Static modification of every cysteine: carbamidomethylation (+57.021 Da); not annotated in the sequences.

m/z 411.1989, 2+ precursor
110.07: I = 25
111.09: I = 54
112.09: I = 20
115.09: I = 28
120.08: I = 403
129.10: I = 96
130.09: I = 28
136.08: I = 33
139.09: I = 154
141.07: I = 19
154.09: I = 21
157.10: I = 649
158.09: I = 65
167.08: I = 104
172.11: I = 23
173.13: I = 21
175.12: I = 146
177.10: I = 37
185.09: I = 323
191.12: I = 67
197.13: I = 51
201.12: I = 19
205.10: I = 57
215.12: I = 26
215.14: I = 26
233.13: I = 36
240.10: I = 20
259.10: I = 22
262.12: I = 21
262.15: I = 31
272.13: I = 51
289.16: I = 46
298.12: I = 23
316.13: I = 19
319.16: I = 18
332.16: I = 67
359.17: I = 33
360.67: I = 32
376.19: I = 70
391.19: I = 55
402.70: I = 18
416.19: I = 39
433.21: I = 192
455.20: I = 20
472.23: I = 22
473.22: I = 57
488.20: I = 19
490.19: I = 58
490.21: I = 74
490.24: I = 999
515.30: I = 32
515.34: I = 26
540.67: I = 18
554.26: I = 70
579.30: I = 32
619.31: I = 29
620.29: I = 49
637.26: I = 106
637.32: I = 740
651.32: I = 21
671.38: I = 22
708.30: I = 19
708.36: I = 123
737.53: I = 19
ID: (ac)-AAFGGSGGR, almost certain
PTMs: acetylation on the N-terminus; Precursor mass error: +0.6 ppm; Bond coverage: 6 of 8; Species: Homo sapiens; Measured neutral mass: 820.383 Da; Order not shown by the fragments: A1-A2
Peak labels:
* 112.09 = immonium R-17
* 120.08 = immonium F
* 157.10 = a2
* 158.09 = y1-17
* 167.08 = b2-18
* 175.12 = y1
* 177.10 = int FG-28
* 185.09 = b2
* 205.10 = int FG
* 215.12 = y2-17
* 259.10 = int GGSG
* 262.12 = int FGG
* 272.13 = y3-17
* 289.16 = y3
* 319.16 = y7^2
* 332.16 = b3
* 359.17 = y4-17
* 376.19 = y4
* 416.19 = y5-17
* 433.21 = y5
* 472.23 = y6-18
* 490.24 = y6

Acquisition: Organism(s): Homo sapiens. Sample conditions: clinical group: histologically normal; time: adult; material: lung; extract: SDS-PAGE gel protein fractionation; method: gel fractionation, LTQ Orbitrap Elite; fraction: 23. The proteins had been digested by trypsin. The method of fragmentation was HCD.